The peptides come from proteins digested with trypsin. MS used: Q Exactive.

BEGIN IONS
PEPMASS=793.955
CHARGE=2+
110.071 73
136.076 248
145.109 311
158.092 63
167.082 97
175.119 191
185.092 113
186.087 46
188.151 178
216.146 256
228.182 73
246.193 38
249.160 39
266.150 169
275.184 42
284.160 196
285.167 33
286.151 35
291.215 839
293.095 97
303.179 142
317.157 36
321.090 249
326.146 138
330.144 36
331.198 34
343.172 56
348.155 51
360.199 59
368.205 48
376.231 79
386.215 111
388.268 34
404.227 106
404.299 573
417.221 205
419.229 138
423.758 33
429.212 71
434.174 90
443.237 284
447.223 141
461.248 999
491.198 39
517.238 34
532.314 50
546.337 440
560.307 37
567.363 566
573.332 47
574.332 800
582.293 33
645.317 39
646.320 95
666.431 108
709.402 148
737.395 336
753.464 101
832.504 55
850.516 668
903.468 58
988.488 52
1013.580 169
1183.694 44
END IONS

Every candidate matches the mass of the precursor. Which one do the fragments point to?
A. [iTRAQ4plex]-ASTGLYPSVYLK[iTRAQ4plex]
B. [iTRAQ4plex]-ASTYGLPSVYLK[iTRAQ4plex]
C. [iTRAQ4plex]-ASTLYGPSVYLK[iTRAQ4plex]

[iTRAQ4plex]-ASTGLYPSVYLK[iTRAQ4plex], labeled A.

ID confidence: secure, 99%
Identified fragments:
| m/z | ion |
|---|---|
| 136.076 | imm. Y |
| 145.109 | tag ion |
| 167.082 | internal-PS-H2O |
| 185.092 | internal-PS |
| 188.151 | a1 |
| 216.146 | b1 |
| 266.150 | internal-PSV-H2O |
| 275.184 | a2 |
| 284.160 | internal-PSV |
| 285.167 | b2-H2O |
| 291.215 | y1 |
| 303.179 | b2 |
| 330.144 | internal-YPS-H2O |
| 348.155 | internal-YPS |
| 376.231 | a3 |
| 386.215 | b3-H2O |
| 404.227 | b3 |
| 404.299 | y2 |
| 443.237 | b4-H2O |
| 447.223 | internal-YPSV |
| 461.248 | b4 |
| 546.337 | a5 |
| 560.307 | internal-PSVYL |
| 567.363 | y3 |
| 574.332 | b5 |
| 666.431 | y4 |
| 709.402 | a6 |
| 737.395 | b6 |
| 753.464 | y5 |
| 832.504 | y6-H2O |
| 850.516 | y6 |
| 903.468 | b8-H2O |
| 1013.580 | y7 |
| 1183.694 | y9 |